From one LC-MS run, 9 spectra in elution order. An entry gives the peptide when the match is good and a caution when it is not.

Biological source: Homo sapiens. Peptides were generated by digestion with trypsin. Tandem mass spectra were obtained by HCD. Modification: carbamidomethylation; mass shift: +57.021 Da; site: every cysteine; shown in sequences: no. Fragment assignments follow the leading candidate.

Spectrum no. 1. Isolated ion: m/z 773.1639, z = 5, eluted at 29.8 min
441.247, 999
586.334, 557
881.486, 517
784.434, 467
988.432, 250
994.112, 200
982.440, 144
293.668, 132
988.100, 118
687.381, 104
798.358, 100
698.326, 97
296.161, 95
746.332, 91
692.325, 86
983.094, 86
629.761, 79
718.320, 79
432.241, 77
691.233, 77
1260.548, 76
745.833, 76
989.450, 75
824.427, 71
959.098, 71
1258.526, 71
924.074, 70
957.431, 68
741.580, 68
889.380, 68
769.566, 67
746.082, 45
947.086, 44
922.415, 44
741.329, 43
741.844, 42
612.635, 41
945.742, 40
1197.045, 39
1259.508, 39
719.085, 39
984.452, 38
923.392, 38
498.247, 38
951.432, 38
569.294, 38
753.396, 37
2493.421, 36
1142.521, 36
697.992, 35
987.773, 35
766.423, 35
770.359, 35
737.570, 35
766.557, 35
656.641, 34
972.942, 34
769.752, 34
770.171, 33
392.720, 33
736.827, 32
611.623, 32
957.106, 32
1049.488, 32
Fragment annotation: 586.334: y5+; 293.668: y5++; 687.381: y6+; 784.434: y7+; 392.720: y7++; 881.486: y8+; 441.247: y8++; 697.992: b18+++; 1197.045: b21++; 798.358: b21+++; 922.415: b24+++; 951.432: b25+++; 994.112: b26+++; 766.423: y7-H2O+; 432.241: y8-H2O++; 769.566: prec-NH3^5; 296.161: PPT internal; 698.326: b18+++ 13C
Rank 1: NRPGLSYHYAHSHLAEEEGEDKEDSQPPTPVSQR isolated at M+1 (favoured, 80%) / NRPGLSYHYAHSHLAEEEGEDKEDSQ(deam)PPTPVSQR (outside chance, 5%)

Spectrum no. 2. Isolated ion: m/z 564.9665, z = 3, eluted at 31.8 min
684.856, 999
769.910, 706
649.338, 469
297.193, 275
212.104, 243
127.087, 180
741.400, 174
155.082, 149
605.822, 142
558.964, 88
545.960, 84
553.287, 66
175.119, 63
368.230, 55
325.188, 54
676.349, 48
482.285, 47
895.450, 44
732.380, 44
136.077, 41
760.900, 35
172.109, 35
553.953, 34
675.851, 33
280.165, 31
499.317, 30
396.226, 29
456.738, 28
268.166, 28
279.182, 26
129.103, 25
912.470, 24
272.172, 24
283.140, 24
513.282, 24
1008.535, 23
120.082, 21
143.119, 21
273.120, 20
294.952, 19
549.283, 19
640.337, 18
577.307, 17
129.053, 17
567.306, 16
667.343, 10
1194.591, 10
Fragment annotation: 175.119: y1+; 499.317: y4+; 912.470: y7+; 456.738: y7++; 513.282: y8++; 577.307: y9++; 605.822: y10++; 649.338: y11++; 684.856: y12++; 741.400: y13++; 769.910: y14++; 545.960: y15+++; 155.082: b2+; 212.104: b3+; 325.188: b4+; 396.226: b5+; 1194.591: b12+; 482.285: y4-NH3+; 732.380: y6-NH3+; 895.450: y7-NH3+; 1008.535: y8-NH3+; 640.337: y11-H2O++; 675.851: y12-H2O++; 676.349: y12-NH3++; 760.900: y14-H2O++; 127.087: a2+; 297.193: a4+; 368.230: a5+; 558.964: prec-H2O+++; 268.166: PGL internal; 273.120: SGQ internal; 136.077: immonium Y
Rank 1: GPGLASGQLYSYPARR (secure, 99%)

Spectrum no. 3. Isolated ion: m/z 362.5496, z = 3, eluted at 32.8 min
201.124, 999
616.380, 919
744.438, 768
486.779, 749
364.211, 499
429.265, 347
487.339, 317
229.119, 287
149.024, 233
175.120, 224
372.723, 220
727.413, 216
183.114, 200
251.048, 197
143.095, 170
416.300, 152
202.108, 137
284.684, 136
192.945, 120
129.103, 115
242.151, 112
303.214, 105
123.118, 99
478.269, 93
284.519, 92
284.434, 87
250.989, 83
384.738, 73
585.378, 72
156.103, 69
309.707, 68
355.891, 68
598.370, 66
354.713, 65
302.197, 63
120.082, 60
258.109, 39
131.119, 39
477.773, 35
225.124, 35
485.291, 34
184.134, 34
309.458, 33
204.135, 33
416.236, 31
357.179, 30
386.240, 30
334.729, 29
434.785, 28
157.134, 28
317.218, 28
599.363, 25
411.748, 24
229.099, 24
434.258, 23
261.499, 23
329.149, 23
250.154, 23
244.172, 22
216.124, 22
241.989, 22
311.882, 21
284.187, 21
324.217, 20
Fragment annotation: 175.120: y1+; 303.214: y2+; 416.300: y3+; 487.339: y4+; 244.172: y4++; 616.380: y5+; 744.438: y6+; 372.723: y6++; 429.265: y7++; 486.779: y8++; 229.119: b2+; 598.370: y5-H2O+; 727.413: y6-NH3+; 364.211: y6-NH3++; 477.773: y8-H2O++; 478.269: y8-NH3++; 201.124: a2+; 242.151: IQ internal; 258.109: QE internal; 329.149: QEA internal; 357.179: DIQ internal
Rank 1: LDIQEALKR (secure, 99%)

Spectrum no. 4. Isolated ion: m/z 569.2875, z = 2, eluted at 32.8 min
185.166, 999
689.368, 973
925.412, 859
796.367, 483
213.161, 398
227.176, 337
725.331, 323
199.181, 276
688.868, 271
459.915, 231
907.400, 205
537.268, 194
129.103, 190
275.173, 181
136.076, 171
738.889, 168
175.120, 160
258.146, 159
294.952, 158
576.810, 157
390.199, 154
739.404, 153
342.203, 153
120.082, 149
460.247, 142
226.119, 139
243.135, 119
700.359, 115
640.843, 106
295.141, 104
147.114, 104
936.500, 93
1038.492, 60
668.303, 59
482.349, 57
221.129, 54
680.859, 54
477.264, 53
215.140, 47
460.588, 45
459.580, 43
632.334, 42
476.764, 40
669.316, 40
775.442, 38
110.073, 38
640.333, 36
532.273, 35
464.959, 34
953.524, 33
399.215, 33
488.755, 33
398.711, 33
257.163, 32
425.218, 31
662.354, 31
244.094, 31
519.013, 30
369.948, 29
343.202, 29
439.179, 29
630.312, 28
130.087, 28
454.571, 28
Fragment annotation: 147.114: y1+; 275.173: y2+; 390.199: y3+; 537.268: y4+; 668.303: y5+; 725.331: y6+; 796.367: y7+; 925.412: y8+; 1038.492: y9+; 213.161: b2+; 342.203: b3+; 129.103: y1-H2O+; 130.087: y1-NH3+; 257.163: y2-H2O+; 258.146: y2-NH3+; 907.400: y8-H2O+; 185.166: a2+; 215.140: IQ(deam)-CO internal; 243.135: IQ(deam) internal; 244.094: DQ internal; 120.082: immonium F
Rank 1: VIQ(deam)AGMFDQK (secure, 99%)

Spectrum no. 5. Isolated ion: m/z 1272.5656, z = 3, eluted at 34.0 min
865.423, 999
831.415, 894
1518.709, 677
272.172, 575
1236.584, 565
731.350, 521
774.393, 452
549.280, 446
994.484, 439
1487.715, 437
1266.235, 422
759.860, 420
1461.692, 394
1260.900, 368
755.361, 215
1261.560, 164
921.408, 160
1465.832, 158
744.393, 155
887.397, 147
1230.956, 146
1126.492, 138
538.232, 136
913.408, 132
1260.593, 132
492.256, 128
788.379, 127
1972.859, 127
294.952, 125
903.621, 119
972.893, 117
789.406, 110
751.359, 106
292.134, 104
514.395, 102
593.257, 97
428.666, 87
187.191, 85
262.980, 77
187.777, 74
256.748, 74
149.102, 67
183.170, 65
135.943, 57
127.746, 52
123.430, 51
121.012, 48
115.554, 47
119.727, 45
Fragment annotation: 272.172: y2+; 492.256: y4+; 549.280: y5+; 774.393: y7+; 831.415: y8+; 994.484: y9+; 1236.584: y12+; 1461.692: y14+; 731.350: y14++; 1518.709: y15+; 759.860: y15++; 913.408: y18++; 538.232: b6-NH3+; 788.379: b8-NH3+; 921.408: b18-NH3++; 1972.859: b19-NH3+; 1266.235: prec-H2O+++
Rank 1: QPSGGQIHTGMGSYQQNSMGSYGPQGGQYGPQGGYPR isolated at M+1 (probable, 85%)

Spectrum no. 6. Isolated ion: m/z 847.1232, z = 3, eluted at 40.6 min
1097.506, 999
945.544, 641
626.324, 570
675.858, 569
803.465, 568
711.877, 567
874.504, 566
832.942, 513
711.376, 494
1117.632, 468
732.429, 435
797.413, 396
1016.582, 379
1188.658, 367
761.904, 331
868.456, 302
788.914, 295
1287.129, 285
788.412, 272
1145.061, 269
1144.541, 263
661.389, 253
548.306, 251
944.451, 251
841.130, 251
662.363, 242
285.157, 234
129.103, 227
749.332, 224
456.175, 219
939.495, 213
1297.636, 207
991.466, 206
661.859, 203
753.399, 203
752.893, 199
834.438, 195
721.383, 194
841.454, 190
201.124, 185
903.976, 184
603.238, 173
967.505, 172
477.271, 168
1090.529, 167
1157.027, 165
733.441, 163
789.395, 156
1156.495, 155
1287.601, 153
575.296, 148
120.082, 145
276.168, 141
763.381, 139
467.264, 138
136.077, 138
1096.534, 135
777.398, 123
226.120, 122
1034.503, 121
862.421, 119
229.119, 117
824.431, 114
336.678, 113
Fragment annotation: 477.271: y5+; 548.306: y6+; 661.389: y7+; 732.429: y8+; 803.465: y9+; 874.504: y10+; 945.544: y11+; 1016.582: y12+; 1117.632: y13+; 1188.658: y14+; 129.103: b2++; 626.324: b11++; 675.858: b12++; 711.376: b13++; 761.904: b14++; 797.413: b15++; 832.942: b16++; 868.456: b17++; 903.976: b18++; 939.495: b19++; 721.383: y17-NH3++; 467.264: b8-H2O++; 752.893: b14-H2O++; 788.412: b15-H2O++; 788.914: b15-NH3++; 824.431: b16-NH3++; 201.124: IS internal; 229.119: VE internal; 285.157: NVA internal; 711.877: b13++ 13C; 753.399: b14-H2O++ 13C
Rank 1: KKVEHEISEGNVATAAAAALASAATK isolated at M+1 (probable, 90%)

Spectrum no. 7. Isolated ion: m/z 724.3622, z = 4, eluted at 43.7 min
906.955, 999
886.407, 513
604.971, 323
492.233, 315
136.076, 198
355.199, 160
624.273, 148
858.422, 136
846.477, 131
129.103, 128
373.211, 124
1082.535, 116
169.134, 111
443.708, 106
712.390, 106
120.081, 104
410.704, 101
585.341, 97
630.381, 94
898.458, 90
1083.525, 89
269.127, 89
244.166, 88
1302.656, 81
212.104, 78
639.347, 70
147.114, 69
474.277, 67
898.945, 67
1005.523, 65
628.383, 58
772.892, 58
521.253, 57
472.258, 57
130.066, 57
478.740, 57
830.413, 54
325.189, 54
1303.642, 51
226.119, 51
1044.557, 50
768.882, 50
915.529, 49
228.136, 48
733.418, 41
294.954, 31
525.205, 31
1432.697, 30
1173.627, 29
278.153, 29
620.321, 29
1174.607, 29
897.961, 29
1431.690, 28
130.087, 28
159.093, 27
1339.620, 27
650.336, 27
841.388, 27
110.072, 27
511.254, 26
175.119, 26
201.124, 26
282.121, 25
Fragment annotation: 147.114: y1+; 278.153: y2+; 474.277: y4+; 630.381: y5+; 915.529: y7+; 1044.557: y8+; 1173.627: y9+; 1302.656: y10+; 1431.690: y11+; 772.892: y12++; 858.422: y14++; 906.955: y15++; 604.971: y15+++; 525.205: b5+; 624.273: b6+; 886.407: b8+; 443.708: b8++; 492.233: b9++; 1082.535: b10+; 129.103: y1-H2O+; 130.087: y1-NH3+; 897.961: y15-H2O++; 228.136: NL internal; 269.127: PGN internal; 511.254: PGNLE internal; 110.072: immonium H; 136.076: immonium Y; 159.093: immonium W; 1432.697: y11+ 13C
Rank 1: N(deam)NASHVVYPVPGNLEEEEWVRPVMK (uncertain, 60%) / NN(deam)ASHVVYPVPGNLEEEEWVRPVMK (uncertain, 40%)

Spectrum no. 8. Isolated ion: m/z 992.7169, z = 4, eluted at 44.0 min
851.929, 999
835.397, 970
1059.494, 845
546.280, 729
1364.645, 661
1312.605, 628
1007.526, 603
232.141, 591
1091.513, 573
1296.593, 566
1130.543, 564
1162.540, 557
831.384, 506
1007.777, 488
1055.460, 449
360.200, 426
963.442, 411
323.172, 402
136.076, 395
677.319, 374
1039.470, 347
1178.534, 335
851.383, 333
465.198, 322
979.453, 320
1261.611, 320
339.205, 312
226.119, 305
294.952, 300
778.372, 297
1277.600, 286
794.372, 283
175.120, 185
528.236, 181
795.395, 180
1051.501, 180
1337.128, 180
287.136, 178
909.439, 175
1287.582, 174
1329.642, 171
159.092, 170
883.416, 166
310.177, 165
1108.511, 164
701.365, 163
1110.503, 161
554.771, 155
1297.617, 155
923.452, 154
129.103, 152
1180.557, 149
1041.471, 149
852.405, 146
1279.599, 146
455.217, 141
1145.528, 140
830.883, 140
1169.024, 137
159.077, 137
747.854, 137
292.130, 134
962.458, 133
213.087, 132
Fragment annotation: 175.120: y1+; 232.141: y2+; 360.200: y3+; 546.280: y4+; 677.319: y5+; 778.372: y6+; 835.397: y7+; 963.442: y8+; 1091.513: y9+; 1162.540: y10+; 1261.611: y11+; 795.395: b9+; 923.452: b10+; 1051.501: b11+; 1296.593: b13+; 1145.528: y10-NH3+; 1279.599: y24-NH3++; 287.136: TNA internal; 323.172: PPQ internal; 339.205: PIQ internal; 159.092: immonium W
Rank 1: VSAPPGTNAQQNMPPQM(ox)MGGPIQASAEVAQQGTMWQGR (outside chance, 35%) / VSAPPGTNAQQNM(ox)PPQMMGGPIQASAEVAQQGTMWQGR (outside chance, 30%) / VSAPPGTNAQQNMPPQMM(ox)GGPIQASAEVAQQGTMWQGR (outside chance, 20%)

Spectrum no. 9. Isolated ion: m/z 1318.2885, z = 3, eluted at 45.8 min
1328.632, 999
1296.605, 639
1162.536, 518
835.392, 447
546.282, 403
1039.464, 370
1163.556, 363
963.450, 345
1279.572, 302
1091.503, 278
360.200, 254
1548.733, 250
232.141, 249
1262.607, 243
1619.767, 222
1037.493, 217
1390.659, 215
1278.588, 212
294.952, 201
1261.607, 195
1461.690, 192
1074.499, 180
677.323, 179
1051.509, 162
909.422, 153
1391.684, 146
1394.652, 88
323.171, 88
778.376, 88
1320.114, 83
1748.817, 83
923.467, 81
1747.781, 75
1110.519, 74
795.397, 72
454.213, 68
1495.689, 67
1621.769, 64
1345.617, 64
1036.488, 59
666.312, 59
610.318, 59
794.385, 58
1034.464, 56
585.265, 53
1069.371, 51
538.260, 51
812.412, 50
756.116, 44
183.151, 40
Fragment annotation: 232.141: y2+; 360.200: y3+; 546.282: y4+; 677.323: y5+; 778.376: y6+; 835.392: y7+; 963.450: y8+; 1091.503: y9+; 1162.536: y10+; 1261.607: y11+; 1390.659: y12+; 1461.690: y13+; 1548.733: y14+; 1619.767: y15+; 1036.488: y20++; 1328.632: y25++; 610.318: b7+; 795.397: b9+; 923.467: b10+; 1051.509: b11+; 1296.605: b13+; 1074.499: y9-NH3+; 1320.114: y25-NH3++; 1278.588: b13-H2O+; 1279.572: b13-NH3+; 323.171: PPQ internal; 454.213: MPPQ internal; 538.260: PPGTNA internal; 1262.607: y11+ 13C
Rank 1: VSAPPGTNAQQNMPPQMMGGPIQASAEVAQQGTMWQGR isolated at M+1 (probable, 90%)